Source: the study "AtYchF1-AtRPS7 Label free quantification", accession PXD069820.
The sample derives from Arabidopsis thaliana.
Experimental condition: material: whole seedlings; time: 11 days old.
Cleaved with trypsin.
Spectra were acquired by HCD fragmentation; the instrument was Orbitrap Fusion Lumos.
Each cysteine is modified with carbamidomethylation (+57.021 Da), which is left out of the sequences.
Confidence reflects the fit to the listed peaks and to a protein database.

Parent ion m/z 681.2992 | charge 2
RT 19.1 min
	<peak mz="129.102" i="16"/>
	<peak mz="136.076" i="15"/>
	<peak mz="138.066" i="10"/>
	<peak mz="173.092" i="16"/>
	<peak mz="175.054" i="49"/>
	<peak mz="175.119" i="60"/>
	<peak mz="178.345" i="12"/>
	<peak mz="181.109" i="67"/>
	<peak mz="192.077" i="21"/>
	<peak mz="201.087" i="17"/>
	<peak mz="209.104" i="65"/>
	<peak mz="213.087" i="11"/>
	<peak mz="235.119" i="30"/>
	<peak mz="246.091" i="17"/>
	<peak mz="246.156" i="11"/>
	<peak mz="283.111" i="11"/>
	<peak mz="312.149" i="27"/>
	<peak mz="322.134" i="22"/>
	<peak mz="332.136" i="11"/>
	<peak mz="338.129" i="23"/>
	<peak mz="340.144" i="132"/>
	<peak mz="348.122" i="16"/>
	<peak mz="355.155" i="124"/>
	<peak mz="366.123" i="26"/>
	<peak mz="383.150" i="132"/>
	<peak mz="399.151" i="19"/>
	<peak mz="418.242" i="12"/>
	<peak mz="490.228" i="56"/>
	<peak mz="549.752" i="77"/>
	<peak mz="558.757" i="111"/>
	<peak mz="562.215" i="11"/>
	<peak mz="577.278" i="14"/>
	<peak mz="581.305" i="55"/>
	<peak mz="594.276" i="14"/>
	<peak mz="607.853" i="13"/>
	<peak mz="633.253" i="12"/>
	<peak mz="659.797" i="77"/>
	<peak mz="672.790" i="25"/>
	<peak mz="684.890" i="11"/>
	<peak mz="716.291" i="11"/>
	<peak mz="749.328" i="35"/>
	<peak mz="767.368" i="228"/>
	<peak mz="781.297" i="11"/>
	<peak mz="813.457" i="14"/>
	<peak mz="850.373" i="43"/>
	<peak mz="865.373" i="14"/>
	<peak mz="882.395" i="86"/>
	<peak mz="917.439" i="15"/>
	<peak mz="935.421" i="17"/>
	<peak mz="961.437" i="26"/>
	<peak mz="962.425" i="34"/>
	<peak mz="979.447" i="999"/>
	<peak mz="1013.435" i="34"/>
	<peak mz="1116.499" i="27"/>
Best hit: [Carbamyl]-MAHPDGEYATAR 0.90
Formula: C56H84N18O20S
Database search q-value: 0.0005
Precursor neutral mass: 1360.584 Da
Labelled peaks: y1 +R (175.119), y2 +A (246.156), y4 +AT (418.242), y5 +Y (581.305), y7 +GE (767.368), y8 +D (882.395), y9 +P (979.447), y9²⁺ (490.228), y10 +H (1116.499), y10²⁺ (558.757), y11²⁺ +A (594.276), b1 +[Carbamyl]-M (175.054), b2 +A (246.091), b3 +H (383.150), b7 (781.297), y8-NH3 (865.373), y9-H2O (961.437), y9-NH3 (962.425), y10-H2O²⁺ (549.752), a3 (355.155), prec-NH3²⁺ (672.790), AT internal (173.092), AH-CO internal (181.109), AH internal (209.104), PD internal (213.087), HP internal (235.119), PDGE internal (399.151), PDGEY internal (562.215), PDGEYA internal (633.253), imm(Y) (136.076)